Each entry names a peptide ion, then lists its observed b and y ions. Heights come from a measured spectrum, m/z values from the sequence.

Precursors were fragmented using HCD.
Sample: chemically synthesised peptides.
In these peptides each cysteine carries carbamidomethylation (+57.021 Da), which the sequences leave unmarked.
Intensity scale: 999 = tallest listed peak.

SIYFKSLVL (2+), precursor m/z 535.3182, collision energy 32
peak 201.123 999 (b2+), peak 132.102 969 (y1+), peak 639.350 759 (b5+), peak 869.513 739 (y7+), peak 559.381 460 (y5+), peak 706.450 390 (y6+), peak 364.187 350 (b3+), peak 839.466 290 (b7+)
peak 231.170 240 (y2+), peak 726.382 200 (b6+), peak 938.535 140 (b8+), peak 511.255 100 (b4+), peak 435.260 30 (y7++)

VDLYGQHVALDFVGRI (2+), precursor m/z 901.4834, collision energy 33
peak 890.509 999 (y8+), peak 989.578 639 (y9+), peak 591.361 569 (y5+), peak 1126.637 569 (y10+), peak 1311.717 360 (y12+), peak 328.187 350 (b3+), peak 813.389 300 (b7+), peak 737.894 280 (y13++)
peak 706.388 270 (y6+), peak 794.436 270 (y14++), peak 819.472 270 (y7+), peak 563.822 210 (y10++), peak 215.103 170 (b2+), peak 656.362 170 (y12++), peak 912.457 170 (b8+), peak 345.224 160 (y3+)
peak 851.949 110 (y15++), peak 444.293 90 (y4+), peak 983.495 90 (b9+), peak 1211.605 90 (b11+), peak 1254.695 90 (y11+), peak 1474.780 80 (y13+), peak 676.330 70 (b6+), peak 729.375 70 (b13++)
peak 491.250 60 (b4+), peak 835.936 50 (b15++), peak 1096.579 50 (b10+), peak 548.271 40 (b5+), peak 288.203 30 (y2+), peak 1358.674 30 (b12+), peak 1457.742 30 (b13+), peak 132.102 10 (y1+)
peak 627.851 10 (y11++)

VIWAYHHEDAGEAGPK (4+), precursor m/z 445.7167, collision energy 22
peak 523.236 999 (y14+++), peak 560.930 370 (y15+++), peak 691.310 240 (y13++), peak 372.224 190 (y4+), peak 640.296 150 (b11++), peak 213.160 130 (b2+), peak 704.818 120 (b12++), peak 655.792 110 (y12++)
peak 301.187 100 (y3+), peak 558.288 70 (y6+), peak 784.350 60 (y14++), peak 576.267 50 (b9++), peak 244.166 40 (y2+), peak 384.514 40 (b9+++), peak 461.209 40 (y13+++), peak 501.267 40 (y5+)
peak 574.260 40 (y11++), peak 611.786 40 (b10++), peak 186.616 30 (y4++), peak 629.325 30 (y7+), peak 408.193 20 (b10+++), peak 427.200 20 (b11+++), peak 147.113 10 (y1+), peak 279.648 10 (y6++)
peak 744.352 10 (y8+)

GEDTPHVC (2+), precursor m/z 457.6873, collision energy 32
peak 512.229 999 (y4+), peak 187.071 629 (b2+), peak 728.303 609 (y6+), peak 415.176 460 (y3+), peak 179.048 210 (y1+), peak 278.117 200 (y2+), peak 613.276 200 (y5+), peak 302.098 140 (b3+)
peak 403.146 40 (b4+)

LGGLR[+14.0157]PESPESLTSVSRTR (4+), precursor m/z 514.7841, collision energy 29
peak 648.348 999 (y18+++), peak 629.341 300 (y17+++), peak 503.786 60 (y9++), peak 616.833 60 (y11++), peak 411.558 50 (y11+++), peak 171.113 30 (b2+), peak 610.334 30 (y16+++), peak 568.307 20 (y10++)
peak 572.639 20 (y15+++), peak 660.349 20 (y12++), peak 773.397 20 (y14++), peak 824.462 20 (b8+)

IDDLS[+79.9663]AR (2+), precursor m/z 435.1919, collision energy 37
peak 175.119 999 (y1+), peak 246.156 440 (y2+), peak 229.118 230 (b2+), peak 344.145 90 (b3+), peak 756.292 50 (y6+)

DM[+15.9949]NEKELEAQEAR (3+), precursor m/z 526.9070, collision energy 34
peak 574.294 999 (y5+), peak 703.337 579 (y6+), peak 503.257 559 (y4+), peak 246.156 490 (y2+), peak 375.199 440 (y3+), peak 763.293 340 (b6+), peak 175.119 220 (y1+), peak 816.421 210 (y7+)
peak 945.464 180 (y8+), peak 263.070 170 (b2+), peak 506.155 140 (b4+), peak 876.377 130 (b7+), peak 537.283 100 (y9++), peak 658.826 90 (y11++), peak 382.150 70 (b6++), peak 377.113 60 (b3+)
peak 1005.419 50 (b8+), peak 1073.559 50 (y9+), peak 634.250 40 (b5+), peak 252.132 30 (y4++), peak 601.804 30 (y10++), peak 287.651 10 (y5++)

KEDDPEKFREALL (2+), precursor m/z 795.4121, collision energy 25
peak 488.199 999 (b4+), peak 1102.625 839 (y9+), peak 729.865 579 (b12++), peak 731.365 310 (y12++), peak 373.172 210 (b3+), peak 673.323 190 (b11++), peak 666.843 160 (y11++), peak 1217.652 120 (y10+)
peak 748.435 100 (y6+), peak 551.816 80 (y9++), peak 876.530 80 (y7+), peak 637.804 60 (b10++), peak 1332.679 60 (y11+), peak 601.367 50 (y5+), peak 609.330 50 (y10++), peak 714.294 50 (b6+)
peak 842.389 50 (b7+), peak 245.186 20 (y2+), peak 258.145 20 (b2+), peak 989.457 20 (b8+), peak 1005.573 20 (y8+), peak 1461.722 20 (y12+), peak 573.283 10 (b9++)

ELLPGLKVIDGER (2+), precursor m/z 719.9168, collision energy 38
peak 361.183 999 (y3+), peak 1083.616 809 (y10+), peak 243.134 719 (b2+), peak 542.311 599 (y10++), peak 688.362 470 (y6+), peak 589.294 360 (y5+), peak 816.457 320 (y7+), peak 175.119 230 (y1+)
peak 986.563 210 (y9+), peak 476.210 120 (y4+), peak 929.541 80 (y8+), peak 493.785 70 (y9++), peak 408.732 50 (y7++), peak 598.854 50 (y11++), peak 1196.700 40 (y11+), peak 356.218 30 (b3+)
peak 465.274 30 (y8++), peak 510.292 20 (b5+)

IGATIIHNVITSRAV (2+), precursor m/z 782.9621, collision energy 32
peak 996.559 999 (y9+), peak 859.500 589 (y8+), peak 1109.643 569 (y10+), peak 343.198 360 (b4+), peak 498.783 300 (y9++), peak 646.388 270 (y6+), peak 456.282 230 (b5+), peak 533.304 210 (y5+)
peak 745.457 210 (y7+), peak 726.420 170 (y14++), peak 662.391 130 (y12++), peak 242.150 110 (b3+), peak 706.425 110 (b7+), peak 1222.727 110 (y11+), peak 555.325 100 (y10++), peak 171.113 90 (b2+)
peak 697.909 90 (y13++), peak 919.536 90 (b9+), peak 820.468 80 (b8+), peak 432.257 70 (y4+), peak 688.904 70 (b13++), peak 611.867 50 (y11++), peak 724.423 50 (b14++), peak 1032.620 50 (b10+)
peak 569.366 40 (b6+), peak 345.224 30 (y3+), peak 1323.774 30 (y12+), peak 1451.833 10 (y14+)